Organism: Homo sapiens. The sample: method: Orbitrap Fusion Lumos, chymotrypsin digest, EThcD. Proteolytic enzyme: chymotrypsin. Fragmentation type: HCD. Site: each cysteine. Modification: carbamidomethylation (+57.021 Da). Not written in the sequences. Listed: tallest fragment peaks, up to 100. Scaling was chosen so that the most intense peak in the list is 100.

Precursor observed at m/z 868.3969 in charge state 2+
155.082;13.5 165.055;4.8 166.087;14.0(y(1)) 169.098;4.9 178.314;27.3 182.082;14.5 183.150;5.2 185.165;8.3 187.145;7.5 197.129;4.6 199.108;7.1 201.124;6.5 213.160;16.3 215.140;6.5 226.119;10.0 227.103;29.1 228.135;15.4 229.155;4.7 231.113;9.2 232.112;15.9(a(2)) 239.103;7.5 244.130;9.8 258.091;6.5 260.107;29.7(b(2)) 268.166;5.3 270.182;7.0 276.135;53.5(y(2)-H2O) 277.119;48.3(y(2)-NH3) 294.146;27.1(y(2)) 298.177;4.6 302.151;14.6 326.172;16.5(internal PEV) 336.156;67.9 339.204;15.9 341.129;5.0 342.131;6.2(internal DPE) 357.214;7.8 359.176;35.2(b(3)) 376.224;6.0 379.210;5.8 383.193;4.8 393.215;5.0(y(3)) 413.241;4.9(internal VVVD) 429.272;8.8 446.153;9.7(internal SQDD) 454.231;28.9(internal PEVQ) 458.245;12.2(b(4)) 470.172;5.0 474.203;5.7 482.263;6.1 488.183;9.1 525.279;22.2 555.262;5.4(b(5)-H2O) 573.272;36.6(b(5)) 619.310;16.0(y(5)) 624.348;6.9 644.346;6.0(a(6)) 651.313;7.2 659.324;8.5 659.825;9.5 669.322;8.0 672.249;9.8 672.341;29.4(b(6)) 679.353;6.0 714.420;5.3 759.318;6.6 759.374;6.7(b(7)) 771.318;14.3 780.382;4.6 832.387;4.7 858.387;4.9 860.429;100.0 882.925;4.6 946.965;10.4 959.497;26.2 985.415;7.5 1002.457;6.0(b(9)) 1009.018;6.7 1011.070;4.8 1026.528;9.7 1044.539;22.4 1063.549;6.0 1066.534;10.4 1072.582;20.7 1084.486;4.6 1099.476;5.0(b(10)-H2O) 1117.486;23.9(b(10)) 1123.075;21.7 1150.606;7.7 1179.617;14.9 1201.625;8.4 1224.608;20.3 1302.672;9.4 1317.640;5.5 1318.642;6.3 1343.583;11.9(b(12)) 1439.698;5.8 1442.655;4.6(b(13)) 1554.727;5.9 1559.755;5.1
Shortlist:
* CVVVDVSQDDPEVQF, probability 0.99
Molecular formula: C74H114N18O28S; Calculated monoisotopic mass: 1734.7771 Da; Explained intensity: 35%; Bond coverage: 11 of 14; Observed mass: 1734.779 Da; Peptide ends: one end was not made by the enzyme; Residues whose order the peaks leave open: C1-V2, Q8-D9, P11-E12